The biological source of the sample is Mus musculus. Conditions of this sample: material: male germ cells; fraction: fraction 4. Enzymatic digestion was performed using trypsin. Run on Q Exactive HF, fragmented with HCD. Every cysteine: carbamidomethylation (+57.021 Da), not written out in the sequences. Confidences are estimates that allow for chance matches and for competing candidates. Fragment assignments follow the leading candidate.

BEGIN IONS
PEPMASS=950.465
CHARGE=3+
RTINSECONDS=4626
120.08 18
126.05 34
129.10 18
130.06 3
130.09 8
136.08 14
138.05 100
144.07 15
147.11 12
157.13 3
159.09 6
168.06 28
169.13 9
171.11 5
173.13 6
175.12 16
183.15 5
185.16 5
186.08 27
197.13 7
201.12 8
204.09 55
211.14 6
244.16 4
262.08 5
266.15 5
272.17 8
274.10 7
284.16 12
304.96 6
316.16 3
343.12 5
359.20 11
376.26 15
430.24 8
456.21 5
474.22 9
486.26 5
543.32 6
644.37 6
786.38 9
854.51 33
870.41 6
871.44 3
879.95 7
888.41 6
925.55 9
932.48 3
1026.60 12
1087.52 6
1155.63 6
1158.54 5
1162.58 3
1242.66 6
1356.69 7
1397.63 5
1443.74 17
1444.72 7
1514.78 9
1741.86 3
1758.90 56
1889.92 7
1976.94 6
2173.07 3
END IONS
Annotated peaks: none made
Hits: unidentified
Neutral mass: 2848.373 Da